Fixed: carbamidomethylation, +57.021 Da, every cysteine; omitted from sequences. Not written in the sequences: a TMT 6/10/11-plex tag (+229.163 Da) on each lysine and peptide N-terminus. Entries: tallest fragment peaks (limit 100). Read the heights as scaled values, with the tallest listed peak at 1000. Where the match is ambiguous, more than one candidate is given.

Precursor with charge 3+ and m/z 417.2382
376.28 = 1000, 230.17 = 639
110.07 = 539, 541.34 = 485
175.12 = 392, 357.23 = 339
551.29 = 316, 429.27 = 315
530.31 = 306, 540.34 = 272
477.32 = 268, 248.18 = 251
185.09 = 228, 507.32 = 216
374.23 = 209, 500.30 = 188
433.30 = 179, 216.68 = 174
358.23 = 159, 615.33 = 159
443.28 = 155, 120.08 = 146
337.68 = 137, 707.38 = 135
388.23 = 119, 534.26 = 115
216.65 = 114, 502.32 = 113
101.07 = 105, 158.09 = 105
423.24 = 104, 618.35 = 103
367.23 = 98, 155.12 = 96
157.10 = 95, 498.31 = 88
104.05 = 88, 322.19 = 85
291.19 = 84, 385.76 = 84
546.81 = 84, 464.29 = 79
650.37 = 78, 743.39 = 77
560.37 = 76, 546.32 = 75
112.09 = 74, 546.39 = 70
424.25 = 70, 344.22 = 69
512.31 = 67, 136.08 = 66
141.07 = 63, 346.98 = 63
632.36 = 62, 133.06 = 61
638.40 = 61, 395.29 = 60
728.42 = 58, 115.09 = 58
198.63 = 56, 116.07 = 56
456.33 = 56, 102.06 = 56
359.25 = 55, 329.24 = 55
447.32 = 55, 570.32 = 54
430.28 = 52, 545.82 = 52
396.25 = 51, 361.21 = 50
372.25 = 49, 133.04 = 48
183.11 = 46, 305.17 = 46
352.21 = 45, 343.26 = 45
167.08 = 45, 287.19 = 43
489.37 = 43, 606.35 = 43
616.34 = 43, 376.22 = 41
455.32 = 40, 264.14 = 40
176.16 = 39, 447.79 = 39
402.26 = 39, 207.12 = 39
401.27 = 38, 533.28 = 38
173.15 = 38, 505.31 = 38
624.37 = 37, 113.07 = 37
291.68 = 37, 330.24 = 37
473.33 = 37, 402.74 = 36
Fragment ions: 376.28 -> y1, 507.32 -> y2, 358.23 -> b1, 429.27 -> b2, 500.30 -> b3, 615.33 -> b4, 743.39 -> b5, 359.25 -> y1-NH3, 618.35 -> y3-NH3, 330.24 -> a1, 401.27 -> a2, 101.07 -> immonium Q, 104.05 -> immonium M, 230.17 -> whole tag
Ranked matches: {"QAADQMK": "high, 95%"}
Modified residues: only the fixed ones; Bond coverage: 6 of 6; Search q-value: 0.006; Precursor neutral mass: 1248.693 Da

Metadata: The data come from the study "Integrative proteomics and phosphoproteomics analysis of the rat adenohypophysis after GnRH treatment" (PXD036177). The sample was obtained from Rattus norvegicus. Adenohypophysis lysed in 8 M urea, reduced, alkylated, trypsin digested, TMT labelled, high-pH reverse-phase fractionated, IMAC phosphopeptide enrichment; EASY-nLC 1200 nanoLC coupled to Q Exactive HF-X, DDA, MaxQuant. Experimental condition: material: adenohypophysis; multiplexed conditions: negative control and GnRH (gonadorelin) treated. Proteins were proteolysed with trypsin. Tandem mass spectra were obtained by HCD.